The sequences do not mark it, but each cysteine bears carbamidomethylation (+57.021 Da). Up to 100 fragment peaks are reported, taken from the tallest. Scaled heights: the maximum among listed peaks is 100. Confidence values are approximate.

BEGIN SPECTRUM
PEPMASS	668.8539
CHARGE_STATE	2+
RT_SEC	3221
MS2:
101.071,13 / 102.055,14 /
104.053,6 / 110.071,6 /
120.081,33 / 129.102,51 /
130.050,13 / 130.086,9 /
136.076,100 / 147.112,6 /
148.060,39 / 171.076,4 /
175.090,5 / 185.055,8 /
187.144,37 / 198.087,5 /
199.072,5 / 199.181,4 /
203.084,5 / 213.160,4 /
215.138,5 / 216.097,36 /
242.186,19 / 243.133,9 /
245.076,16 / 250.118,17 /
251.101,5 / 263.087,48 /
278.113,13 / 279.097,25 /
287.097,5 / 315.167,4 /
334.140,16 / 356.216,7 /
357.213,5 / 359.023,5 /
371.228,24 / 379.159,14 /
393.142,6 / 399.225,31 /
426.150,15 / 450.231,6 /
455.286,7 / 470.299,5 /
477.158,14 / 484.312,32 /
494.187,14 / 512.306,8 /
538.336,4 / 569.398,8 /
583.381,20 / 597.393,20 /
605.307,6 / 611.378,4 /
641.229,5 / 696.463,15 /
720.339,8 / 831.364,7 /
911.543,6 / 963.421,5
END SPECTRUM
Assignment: IKEIIVTNYDE
Conf.: 99%
Modified residues: none; Mass error: +0.8 ppm; Intensity explained: 47%; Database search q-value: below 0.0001; Protein: Site-specific DNA-methyltransferase (adenine-specific) (IGS65_005405, A0AAX1K0S4); Order taken from the database: I1-K2, T7-N8
Peak identities: 102.055 -> Imm-E | 130.050 -> y1-H2O | 136.076 -> Imm-Y | 148.060 -> y1 | 242.186 -> b2 | 245.076 -> y2-H2O | 263.087 -> y2 | 315.167 -> int(VTN) | 356.216 -> int(EII) | 371.228 -> b3 | 379.159 -> int(TNY) | 393.142 -> int(NYD) | 426.150 -> y3 | 455.286 -> int(EIIV) | 484.312 -> b4 | 494.187 -> int(TNYD) | 569.398 -> a5 | 597.393 -> b5 | 696.463 -> b6

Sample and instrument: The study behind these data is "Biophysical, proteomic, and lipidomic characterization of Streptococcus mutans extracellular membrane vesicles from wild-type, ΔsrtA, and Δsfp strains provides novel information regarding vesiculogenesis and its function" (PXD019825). The analysed material came from Streptococcus mutans serotype C. Sample conditions: material: cytoplasmic membrane; medium: Terleckyj defined medium; genotype: srtA deletion. Proteolysis: trypsin. Instrument for these spectra: Q Exactive HF.